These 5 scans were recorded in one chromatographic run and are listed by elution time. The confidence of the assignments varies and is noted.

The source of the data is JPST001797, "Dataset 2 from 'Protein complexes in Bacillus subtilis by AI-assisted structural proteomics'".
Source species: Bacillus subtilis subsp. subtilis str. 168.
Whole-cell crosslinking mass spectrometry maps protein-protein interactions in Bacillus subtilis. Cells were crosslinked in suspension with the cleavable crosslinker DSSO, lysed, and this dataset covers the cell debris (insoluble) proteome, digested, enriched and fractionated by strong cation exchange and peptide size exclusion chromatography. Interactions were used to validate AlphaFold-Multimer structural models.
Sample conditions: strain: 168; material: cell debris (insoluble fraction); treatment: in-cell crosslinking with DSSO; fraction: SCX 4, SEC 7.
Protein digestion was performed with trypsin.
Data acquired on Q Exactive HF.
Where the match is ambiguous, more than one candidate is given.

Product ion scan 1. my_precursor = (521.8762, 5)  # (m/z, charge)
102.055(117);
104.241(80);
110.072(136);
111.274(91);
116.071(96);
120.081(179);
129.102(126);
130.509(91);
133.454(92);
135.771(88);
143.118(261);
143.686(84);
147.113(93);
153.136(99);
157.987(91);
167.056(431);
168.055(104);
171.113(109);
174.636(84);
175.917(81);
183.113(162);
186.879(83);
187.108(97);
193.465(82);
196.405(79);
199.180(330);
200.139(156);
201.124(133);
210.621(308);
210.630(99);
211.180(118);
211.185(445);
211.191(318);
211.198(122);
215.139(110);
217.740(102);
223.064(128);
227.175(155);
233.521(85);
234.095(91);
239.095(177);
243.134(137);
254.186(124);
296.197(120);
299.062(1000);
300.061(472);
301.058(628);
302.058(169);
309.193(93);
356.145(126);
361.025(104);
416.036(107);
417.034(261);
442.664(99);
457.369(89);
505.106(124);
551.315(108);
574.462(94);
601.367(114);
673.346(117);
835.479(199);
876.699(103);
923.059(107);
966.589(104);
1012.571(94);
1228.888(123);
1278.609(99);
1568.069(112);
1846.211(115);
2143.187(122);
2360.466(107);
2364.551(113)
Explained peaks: nothing assigned
Rank 1: no reliable match

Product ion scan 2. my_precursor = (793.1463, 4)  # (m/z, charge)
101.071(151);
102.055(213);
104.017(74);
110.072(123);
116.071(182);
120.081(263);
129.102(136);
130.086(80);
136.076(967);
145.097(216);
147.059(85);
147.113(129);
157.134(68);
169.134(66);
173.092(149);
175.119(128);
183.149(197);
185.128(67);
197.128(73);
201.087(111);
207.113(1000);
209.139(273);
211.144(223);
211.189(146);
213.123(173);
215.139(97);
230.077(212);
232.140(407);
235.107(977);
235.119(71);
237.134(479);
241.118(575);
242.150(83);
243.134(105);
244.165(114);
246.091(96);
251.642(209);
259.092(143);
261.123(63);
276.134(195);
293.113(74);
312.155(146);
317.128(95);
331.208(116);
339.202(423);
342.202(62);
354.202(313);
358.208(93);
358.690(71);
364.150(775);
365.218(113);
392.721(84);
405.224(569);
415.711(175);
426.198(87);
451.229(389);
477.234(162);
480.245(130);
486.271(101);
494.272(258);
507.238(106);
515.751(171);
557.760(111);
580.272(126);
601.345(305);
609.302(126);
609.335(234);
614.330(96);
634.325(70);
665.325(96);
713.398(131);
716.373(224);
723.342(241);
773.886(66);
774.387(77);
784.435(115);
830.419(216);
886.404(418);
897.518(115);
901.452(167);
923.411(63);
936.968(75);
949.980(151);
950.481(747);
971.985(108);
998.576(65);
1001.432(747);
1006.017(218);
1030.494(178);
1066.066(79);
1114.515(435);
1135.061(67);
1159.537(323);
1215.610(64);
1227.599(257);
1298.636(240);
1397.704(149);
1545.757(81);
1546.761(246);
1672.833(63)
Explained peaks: y_1 +R at 175.119, y_2 +G at 232.140, y_3 +V at 331.208, y_4 +Y at 494.272, y_5 +D at 609.302, y_6 +N at 723.342, y_7 +Y at 886.404, y_8 +D at 1001.432, y_9 +L at 1114.515, y_9++ at 557.760, y_10 +L at 1227.599, y_11 +A at 1298.636, y_12 +V at 1397.704, y_14 +FQ at 1672.833, y_17++ +PLQ at 1006.017, y_19++ +EE at 1135.061, b_2 +HV at 237.134, b_4 +PA at 405.224, b_5++ +P at 251.642, b_6 +V at 601.345, b_7 +D at 716.373, b_7++ at 358.690, b_8 +N at 830.419, b_8++ at 415.711, b_9 +A at 901.452, b_9++ at 451.229, b_10 +E at 1030.494, b_10++ at 515.751, b_11 +E at 1159.537, b_11++ at 580.272, b_18++ at 971.985, b_10-NH3++ at 507.238, b_22-NH3++ at 1215.610, a_2 at 209.139, int(AL-CO) at 157.134, int(VP-CO) at 169.134, int(AE-CO) at 173.092, int(PL-CO) at 183.149, int(AL) at 185.128, int(VP) at 197.128, int(AE) at 201.087, int(PL) at 211.144, int(DN) at 230.077, int(LQ) at 242.150, int(EE) at 259.092, int(QF) at 276.134, int(PVD) at 312.155, int(PLQ) at 339.202, int(LLD) at 342.202, int(VPAP) at 365.218, int(PVDN) at 426.198, int(PAPVD) at 480.245, int(PLQF) at 486.271, int(PLQFQ) at 614.330, int(PLQFQV) at 713.398, Imm-Q at 101.071, Imm-E at 102.055, Imm-H at 110.072, Imm-F at 120.081, Imm-Y at 136.076
Rank 1: HVPAPVDNAEEPLQFQVALLDYNDYVGR (99%)

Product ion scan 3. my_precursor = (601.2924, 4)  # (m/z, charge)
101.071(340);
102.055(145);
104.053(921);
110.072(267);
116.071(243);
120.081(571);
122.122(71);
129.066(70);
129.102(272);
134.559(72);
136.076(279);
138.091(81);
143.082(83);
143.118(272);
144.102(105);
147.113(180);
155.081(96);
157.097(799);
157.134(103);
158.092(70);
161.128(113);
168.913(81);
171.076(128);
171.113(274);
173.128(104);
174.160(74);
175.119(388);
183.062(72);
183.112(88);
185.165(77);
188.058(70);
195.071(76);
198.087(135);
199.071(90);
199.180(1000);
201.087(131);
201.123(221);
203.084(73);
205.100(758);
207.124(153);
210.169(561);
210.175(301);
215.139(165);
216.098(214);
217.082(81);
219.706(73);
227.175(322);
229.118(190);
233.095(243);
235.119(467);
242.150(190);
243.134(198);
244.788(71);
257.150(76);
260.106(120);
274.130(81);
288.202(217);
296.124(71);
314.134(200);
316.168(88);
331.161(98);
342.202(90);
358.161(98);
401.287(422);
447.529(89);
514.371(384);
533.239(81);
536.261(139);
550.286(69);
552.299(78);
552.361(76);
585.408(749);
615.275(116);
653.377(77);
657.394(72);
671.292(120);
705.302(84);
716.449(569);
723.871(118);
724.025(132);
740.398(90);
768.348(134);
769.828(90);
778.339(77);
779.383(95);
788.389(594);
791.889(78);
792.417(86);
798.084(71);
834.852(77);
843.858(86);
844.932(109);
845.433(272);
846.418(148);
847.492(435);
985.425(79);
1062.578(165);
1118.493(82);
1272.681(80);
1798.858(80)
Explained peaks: y_1 +R at 175.119, y_2 +L at 288.202, y_3 +L at 401.287, y_4 +L at 514.371, y_5 +A at 585.408, y_6 +M at 716.449, y_7 +M at 847.492, y_9 +SQ at 1062.578, y_19+++ at 724.025, b_2 +TM at 233.095, b_7 at 768.348, b_14++ at 778.339, b_15++ +M at 843.858, y_1-NH3 at 158.092, b_13-H2O++ at 705.302, b_14-NH3++ at 769.828, b_15-H2O++ at 834.852, a_2 at 205.100, int(PTD-H2O) at 296.124, int(PTD) at 314.134, int(MAL) at 316.168, int(PHPGF) at 536.261, int(PGFPTD) at 615.275, Imm-Q at 101.071, Imm-M at 104.053, Imm-H at 110.072, Imm-F at 120.081
Rank 1: TMPHPGFPTDMQSQMMALLLR (99%)

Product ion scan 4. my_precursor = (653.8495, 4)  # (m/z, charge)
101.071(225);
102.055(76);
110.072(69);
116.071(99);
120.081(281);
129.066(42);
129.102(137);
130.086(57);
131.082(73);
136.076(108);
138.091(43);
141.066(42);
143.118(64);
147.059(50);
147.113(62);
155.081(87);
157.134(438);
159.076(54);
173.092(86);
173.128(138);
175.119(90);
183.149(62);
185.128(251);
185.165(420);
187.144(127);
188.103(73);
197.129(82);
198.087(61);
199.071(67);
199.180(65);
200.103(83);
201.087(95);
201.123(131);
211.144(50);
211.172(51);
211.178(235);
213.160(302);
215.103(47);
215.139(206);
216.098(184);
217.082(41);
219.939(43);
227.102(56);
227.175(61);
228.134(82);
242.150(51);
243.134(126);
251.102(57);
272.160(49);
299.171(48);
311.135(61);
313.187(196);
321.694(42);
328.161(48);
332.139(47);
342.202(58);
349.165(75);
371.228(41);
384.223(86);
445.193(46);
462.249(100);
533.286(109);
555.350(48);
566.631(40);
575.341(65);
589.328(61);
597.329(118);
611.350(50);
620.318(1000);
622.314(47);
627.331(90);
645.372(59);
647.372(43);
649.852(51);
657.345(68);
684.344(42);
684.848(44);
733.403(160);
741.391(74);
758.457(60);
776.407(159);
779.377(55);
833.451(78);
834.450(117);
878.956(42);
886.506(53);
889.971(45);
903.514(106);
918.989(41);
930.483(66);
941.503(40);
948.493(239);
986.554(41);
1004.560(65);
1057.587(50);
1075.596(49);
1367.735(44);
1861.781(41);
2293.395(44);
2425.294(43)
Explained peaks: y_1 +R at 175.119, y_2 +C[+71.0371] at 349.165, y_3 +L at 462.249, y_4 +A at 533.286, y_5 +S at 620.318, y_6 +I at 733.403, y_7 +T at 834.450, y_8 +N at 948.493, b_2 +AL at 185.128, b_3 +Q at 313.187, b_4 +A at 384.223, b_6 +QV at 611.350, b_14++ at 776.407, b_16++ +IN at 889.971, y_2-NH3 at 332.139, y_8-H2O at 930.483, b_9-H2O at 941.503, a_2 at 157.134, int(ISA) at 272.160, int(AQV) at 299.171, int(QAQ) at 328.161, Imm-Q at 101.071, Imm-H at 110.072, Imm-F at 120.081
Rank 1: ALQAQVNPHFLFNAINTISALC[+71.0371]R (90%)

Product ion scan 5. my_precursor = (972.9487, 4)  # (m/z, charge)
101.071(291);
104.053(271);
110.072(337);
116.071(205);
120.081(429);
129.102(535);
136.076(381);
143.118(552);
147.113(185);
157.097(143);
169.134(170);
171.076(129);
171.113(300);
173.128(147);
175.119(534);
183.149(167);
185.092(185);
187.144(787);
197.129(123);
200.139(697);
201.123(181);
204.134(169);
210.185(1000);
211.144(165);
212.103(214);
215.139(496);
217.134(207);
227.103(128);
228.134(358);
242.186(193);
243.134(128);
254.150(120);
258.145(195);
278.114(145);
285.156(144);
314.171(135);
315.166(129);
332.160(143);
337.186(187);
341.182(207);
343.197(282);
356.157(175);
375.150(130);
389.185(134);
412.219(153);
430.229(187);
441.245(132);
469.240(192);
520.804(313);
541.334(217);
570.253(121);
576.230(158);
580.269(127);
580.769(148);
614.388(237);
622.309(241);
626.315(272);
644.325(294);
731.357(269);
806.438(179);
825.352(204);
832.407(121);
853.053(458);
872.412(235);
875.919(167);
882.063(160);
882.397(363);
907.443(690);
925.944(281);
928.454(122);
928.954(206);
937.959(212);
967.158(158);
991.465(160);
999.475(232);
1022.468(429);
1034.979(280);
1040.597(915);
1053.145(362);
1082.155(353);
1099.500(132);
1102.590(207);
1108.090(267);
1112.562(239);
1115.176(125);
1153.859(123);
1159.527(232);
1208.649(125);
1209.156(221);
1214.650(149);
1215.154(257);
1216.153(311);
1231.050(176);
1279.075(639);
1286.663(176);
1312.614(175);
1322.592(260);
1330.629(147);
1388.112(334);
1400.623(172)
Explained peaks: y_1 +R at 175.119, y_4 +FYH at 622.309, y_7 +GID at 907.443, y_30+++ at 1153.859, b_2 +GL at 171.113, b_3 +S at 258.145, b_5 +TA at 430.229, b_7 +DV at 644.325, b_8 +S at 731.357, b_11 +PNG at 999.475, b_12 +I at 1112.562, b_14 +MS at 1330.629, y_6-H2O at 832.407, y_8-NH3 at 991.465, b_4-H2O at 341.182, b_5-H2O at 412.219, b_7-H2O at 626.315, b_14-H2O at 1312.614, a_2 at 143.118, int(NGI) at 285.156, int(SLN) at 315.166, int(SPF) at 332.160, int(SPNG) at 356.157, int(STAD) at 375.150, int(GIMS) at 389.185, int(PFDES) at 576.230, Imm-M at 104.053, Imm-H at 110.072, Imm-F at 120.081, Imm-Y at 136.076
Rank 1: GLSTADVSPNGIMSPFDESM(ox)TSLNLYHTGIDFYHR (80%); or GLSTADVSPNGIM(ox)SPFDESMTSLNLYHTGIDFYHR (10%)
Positional isomers that this scan does not fully resolve.